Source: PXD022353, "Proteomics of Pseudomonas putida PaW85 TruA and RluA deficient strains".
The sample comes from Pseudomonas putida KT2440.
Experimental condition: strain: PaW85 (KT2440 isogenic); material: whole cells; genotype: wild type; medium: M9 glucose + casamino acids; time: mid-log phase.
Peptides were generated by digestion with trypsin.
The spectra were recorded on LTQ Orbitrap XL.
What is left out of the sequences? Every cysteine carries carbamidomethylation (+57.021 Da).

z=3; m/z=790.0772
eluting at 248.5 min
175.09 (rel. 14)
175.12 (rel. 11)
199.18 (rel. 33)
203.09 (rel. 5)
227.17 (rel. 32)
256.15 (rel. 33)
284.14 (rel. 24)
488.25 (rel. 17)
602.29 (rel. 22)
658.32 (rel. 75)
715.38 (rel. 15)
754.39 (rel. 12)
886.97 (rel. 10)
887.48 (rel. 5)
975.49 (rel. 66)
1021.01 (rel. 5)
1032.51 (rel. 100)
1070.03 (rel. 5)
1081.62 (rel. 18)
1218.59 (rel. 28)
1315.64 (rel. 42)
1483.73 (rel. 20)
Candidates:
* ILETDLSLPAPWGPYLYYTR (confidence 90%)
Mods: none; Chemical formula: C114H166N24O31; Calculated mass: 2367.2151 Da; Backbone bonds with an ion: 9 of 19; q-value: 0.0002; From protein: Peptidase (PP_4583, Q88E83); Location: 63-82; Taxon: Pseudomonas putida
Fragment annotation: 175.12: y1, 199.18: a2, 227.17: b2, 256.15: internal PW-CO, 284.14: internal PW, 488.25: y7++, 602.29: y4, 658.32: y10++, 715.38: y5, 754.39: b7-H2O, 975.49: y7, 1032.51: y8, 1218.59: y9, 1315.64: y10, 1483.73: y12